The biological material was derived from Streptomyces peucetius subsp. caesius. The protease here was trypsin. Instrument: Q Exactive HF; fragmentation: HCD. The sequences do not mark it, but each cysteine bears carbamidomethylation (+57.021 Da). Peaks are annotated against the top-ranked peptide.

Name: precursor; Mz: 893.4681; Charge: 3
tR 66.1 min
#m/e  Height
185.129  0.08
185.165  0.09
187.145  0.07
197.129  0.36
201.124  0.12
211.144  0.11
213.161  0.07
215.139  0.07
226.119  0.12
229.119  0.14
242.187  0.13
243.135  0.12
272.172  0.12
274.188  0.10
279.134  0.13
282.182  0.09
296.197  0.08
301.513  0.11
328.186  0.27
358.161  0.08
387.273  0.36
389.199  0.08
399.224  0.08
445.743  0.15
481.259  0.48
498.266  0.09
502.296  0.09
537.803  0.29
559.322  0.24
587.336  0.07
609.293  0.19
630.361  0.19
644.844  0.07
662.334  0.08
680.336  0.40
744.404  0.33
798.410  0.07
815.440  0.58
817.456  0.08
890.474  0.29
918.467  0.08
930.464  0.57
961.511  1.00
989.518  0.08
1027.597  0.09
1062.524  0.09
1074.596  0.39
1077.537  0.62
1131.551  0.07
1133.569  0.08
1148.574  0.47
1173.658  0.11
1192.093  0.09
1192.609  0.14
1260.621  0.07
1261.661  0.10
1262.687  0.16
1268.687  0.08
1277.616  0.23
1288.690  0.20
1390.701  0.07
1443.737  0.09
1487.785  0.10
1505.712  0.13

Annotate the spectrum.
y_2 at 274.19, y_3 at 387.27, y_4 at 502.30, y_5 at 559.32, y_6 at 630.36, y_7 at 744.40, y_8 at 815.44, y_9 at 930.46, y_10 at 1077.54, y_11 at 1148.57, y_12 at 1277.62, y_13 at 1390.70, y_14 at 1505.71, b_6 at 609.29, b_7 at 680.34, b_8 2+ at 389.20, b_9 at 890.47, b_9 2+ at 445.74, b_10 at 961.51, b_10 2+ at 481.26, b_11 at 1074.60, b_11 2+ at 537.80, b_12 at 1173.66, b_12 2+ at 587.34, b_13 at 1288.69, b_13 2+ at 644.84, y_8-NH3 at 798.41, y_8-H2O 2+ at 399.22, y_11-NH3 at 1131.55, b_3-H2O at 226.12, b_7-H2O at 662.33, int. LA at 185.13, int. IV-CO at 185.17, int. LD-CO at 201.12, int. PL at 211.14, int. IV at 213.16, int. LE-CO at 215.14, int. LD at 229.12, int. LE at 243.14, int. APL at 282.18, int. IVD at 328.19, int. DLE at 358.16

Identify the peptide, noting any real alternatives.
ATAHLDAPLAIVDLEAFDANAGDLVR
Probability: 0.99
Other contenders: none found

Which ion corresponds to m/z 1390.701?
What appears at m/z 1390.701 is y_13, namely the last 13 residues (LEAFDANAGDLVR), charge 1+.